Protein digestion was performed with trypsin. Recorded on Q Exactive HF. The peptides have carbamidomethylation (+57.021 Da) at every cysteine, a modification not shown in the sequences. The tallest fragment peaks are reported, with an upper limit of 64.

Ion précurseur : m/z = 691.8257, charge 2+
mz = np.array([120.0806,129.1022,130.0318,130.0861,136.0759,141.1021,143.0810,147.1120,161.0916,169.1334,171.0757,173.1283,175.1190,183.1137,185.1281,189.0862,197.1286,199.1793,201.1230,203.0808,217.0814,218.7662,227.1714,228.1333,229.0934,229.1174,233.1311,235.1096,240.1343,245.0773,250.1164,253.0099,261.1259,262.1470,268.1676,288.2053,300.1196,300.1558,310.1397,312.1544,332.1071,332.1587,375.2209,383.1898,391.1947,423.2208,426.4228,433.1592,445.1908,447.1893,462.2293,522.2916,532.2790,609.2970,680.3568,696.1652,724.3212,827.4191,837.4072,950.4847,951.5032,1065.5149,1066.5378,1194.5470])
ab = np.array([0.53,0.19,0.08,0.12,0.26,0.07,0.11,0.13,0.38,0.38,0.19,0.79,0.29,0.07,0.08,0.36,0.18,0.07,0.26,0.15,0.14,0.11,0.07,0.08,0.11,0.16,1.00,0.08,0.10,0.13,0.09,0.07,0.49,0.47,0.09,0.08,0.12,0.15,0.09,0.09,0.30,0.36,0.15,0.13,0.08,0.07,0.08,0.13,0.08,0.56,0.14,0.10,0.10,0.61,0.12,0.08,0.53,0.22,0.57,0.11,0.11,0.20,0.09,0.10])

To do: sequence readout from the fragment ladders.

The precursor ion (m/z 691.8257, charge 2+) has a neutral mass of 1381.637 Da.

Stepping through the y ions from the C-terminus, beginning from water plus a proton (19.018):
y1 175.1190: +156.1012 = R
y2 262.1470: +87.0280 = S
y3 391.1947: +129.0477 = E
y4 462.2293: +71.0346 = A
y5 609.2970: +147.0677 = F
y6 724.3212: +115.0242 = D
y7 837.4072: +113.0860 = L/I
y8 950.4847: +113.0775 = L/I
y9 1065.5149: +115.0302 = D
y10 1194.5470: +129.0321 = E
Step from the final y ion to the whole peptide (MH+): 188.10 = a gap (could be S + T, in either order)

The b series goes from the N-terminus, and its starting value is a proton (1.007):
b2 189.0862: +188.0789 = a gap (could be G + M, or S + T, in either order)
b4 433.1592: +244.0730 = a gap (could be D + E, or M(+15.99) + P, in either order)

Together the steps give [gap 188.0789]EDLLDFAESR, with each open stretch written as its mass. L stands for leucine or isoleucine, which have the same mass.

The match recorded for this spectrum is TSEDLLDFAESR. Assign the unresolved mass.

188.0789 = TS (calculated 188.080)
Peptide mass: 1381.636 Da (calculated).

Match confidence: 99%
Explained peaks: 120.0806 = imm F, 161.0916 = a2, 171.0757 = b2-H2O, 175.1190 = y1, 189.0862 = b2, 262.1470 = y2, 300.1196 = b3-H2O, 332.1071 = internal SED, 391.1947 = y3, 433.1592 = b4, 445.1908 = internal SEDL, 462.2293 = y4, 609.2970 = y5, 724.3212 = y6, 837.4072 = y7, 950.4847 = y8, 1065.5149 = y9, 1194.5470 = y10